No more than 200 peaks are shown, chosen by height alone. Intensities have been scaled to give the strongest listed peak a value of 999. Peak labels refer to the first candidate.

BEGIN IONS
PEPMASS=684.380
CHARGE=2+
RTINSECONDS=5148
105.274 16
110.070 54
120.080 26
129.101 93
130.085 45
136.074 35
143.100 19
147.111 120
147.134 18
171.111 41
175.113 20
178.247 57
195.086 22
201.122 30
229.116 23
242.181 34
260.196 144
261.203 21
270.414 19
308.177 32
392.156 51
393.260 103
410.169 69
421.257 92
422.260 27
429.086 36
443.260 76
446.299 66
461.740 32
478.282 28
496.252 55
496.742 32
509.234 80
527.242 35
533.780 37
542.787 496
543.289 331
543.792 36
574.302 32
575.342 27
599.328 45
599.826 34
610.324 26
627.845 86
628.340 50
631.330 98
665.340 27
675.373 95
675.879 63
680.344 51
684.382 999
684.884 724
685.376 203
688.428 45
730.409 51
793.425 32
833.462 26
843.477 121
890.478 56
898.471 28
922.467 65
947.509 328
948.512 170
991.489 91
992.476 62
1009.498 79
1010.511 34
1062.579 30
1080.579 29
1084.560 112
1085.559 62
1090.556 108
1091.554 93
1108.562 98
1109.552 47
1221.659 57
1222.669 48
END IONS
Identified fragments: 147.11 y1 +K, 260.20 y2 +L, 446.30 y4 +SV, 575.34 y5 +E, 688.43 y6 +I, 890.48 y8 +SD, 947.51 y9 +G, 1084.56 y10 +H, 542.79 y10(2+), 599.33 y11(2+) +I, 627.85 y12(2+) +G, 171.11 b2 +LG, 421.26 b4 +IH, 478.28 b5 +G, 680.34 b7 +SD, 793.43 b8 +I, 922.47 b9 +E, 461.74 b9(2+), 1009.50 b10 +S, 1108.56 b11 +V, 1221.66 b12 +L, 129.10 y1-H2O, 130.09 y1-NH3, 533.78 y10-H2O(2+), 991.49 b10-H2O, 496.25 b10-H2O(2+), 1090.56 b11-H2O, 393.26 a4, 1080.58 a11, 675.37 prec-H2O(2+), 684.38 prec(2+), 110.07 Imm-H, 261.20 y2 iso1, 422.26 b4 iso1, 543.29 y10(2+) iso1, 543.79 y10(2+) iso2, 599.83 y11(2+) iso1, 675.88 prec-H2O(2+) iso1, 684.88 prec(2+) iso1, 948.51 y9 iso1, 1085.56 y10 iso1, 1091.55 b11-H2O iso1, 1222.67 b12 iso1
Possible sequences: {"LGIHGSDIESVLK": "secure"}
Explained intensity: 78%
Cleavages seen: 11 of 12
Measured neutral mass: 1366.745 Da
Peptide ends: one end was not made by the enzyme

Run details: Yeast (Saccharomyces cerevisiae) strains expressing HA-tagged Tom40 or a Tom40-18 variant were compared with a pdr5-deletion strain carrying the empty p426-ADH vector, four replicates each. The design likely probes proteins associated with the mitochondrial outer membrane translocase Tom40. Experimental condition: organism: Saccharomyces cerevisiae. Proteolysis: trypsin. Spectra were acquired by HCD fragmentation.